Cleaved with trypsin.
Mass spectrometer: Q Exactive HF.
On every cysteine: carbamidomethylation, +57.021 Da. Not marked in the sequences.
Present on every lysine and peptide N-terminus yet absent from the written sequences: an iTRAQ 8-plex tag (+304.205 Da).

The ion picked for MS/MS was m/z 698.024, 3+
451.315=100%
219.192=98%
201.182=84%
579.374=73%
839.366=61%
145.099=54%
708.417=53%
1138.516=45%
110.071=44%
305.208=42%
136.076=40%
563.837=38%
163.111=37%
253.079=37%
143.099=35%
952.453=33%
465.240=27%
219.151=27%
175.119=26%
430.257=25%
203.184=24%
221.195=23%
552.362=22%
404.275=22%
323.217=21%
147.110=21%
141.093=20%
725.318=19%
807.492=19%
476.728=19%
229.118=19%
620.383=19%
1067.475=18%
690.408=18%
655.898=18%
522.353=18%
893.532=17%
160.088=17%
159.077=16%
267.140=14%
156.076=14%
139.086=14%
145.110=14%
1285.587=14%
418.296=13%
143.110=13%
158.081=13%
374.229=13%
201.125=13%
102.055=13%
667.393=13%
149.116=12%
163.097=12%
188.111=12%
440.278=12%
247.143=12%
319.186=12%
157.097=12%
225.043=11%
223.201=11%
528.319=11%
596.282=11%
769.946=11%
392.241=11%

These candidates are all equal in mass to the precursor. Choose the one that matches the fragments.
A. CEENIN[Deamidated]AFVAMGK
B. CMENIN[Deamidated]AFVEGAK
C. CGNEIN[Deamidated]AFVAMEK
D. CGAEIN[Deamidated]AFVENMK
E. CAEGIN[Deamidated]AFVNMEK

B
In terms of matched b and y ions, the counts are 2 for A, 13 for B, 2 for C, 2 for D and 2 for E.

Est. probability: 99%
Peaks accounted for: {"102.055": "imm E", "451.315": "y1", "465.240": "b1", "522.353": "y2", "579.374": "y3", "596.282": "b2", "690.408": "y4-H2O", "708.417": "y4", "725.318": "b3", "807.492": "y5", "839.366": "b4", "952.453": "b5", "1067.475": "b6", "1138.516": "b7", "1285.587": "b8"}